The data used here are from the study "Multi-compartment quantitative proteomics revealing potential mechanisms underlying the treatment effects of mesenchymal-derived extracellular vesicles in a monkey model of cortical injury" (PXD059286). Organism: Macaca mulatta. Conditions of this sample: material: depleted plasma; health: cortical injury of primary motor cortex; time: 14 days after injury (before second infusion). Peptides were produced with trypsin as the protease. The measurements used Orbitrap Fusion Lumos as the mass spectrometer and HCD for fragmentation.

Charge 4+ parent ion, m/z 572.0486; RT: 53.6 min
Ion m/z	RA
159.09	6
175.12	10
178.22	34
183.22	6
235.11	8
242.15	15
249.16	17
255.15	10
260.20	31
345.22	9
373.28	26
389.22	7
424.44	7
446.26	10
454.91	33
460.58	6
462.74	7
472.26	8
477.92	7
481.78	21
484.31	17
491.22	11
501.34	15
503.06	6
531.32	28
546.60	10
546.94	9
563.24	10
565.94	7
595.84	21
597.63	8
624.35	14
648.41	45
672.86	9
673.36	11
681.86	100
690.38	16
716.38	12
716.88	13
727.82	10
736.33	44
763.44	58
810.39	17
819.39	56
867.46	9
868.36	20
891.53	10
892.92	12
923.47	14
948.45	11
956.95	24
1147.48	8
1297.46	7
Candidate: VRQLKEHAVEGDC[+57.0215]DFQLLK, probability 0.99
Chemical formula: C99H161N29O31S
Monoisotopic mass: 2284.1634 Da
Precursor neutral mass: 2284.165 Da
Residues whose order the peaks leave open: V1-L4, K5-H7, L18-K19
Identified fragments:
242.15,internal-QL
249.16,b4^2
260.20,y2
373.28,y3
446.26,b7^2
454.91,b12^3
481.78,b8^2
484.31,y4-17
501.34,y4
531.32,b9^2
546.60,b14^3
595.84,b10^2
624.35,b11^2
648.41,y5
672.86,b12-18^2
673.36,b12-18^2 isotope
681.86,b12^2
763.44,y6
810.39,b14-18^2
819.39,b14^2
891.53,b7
892.92,b15^2
923.47,y7
948.45,b16-17^2
956.95,b16^2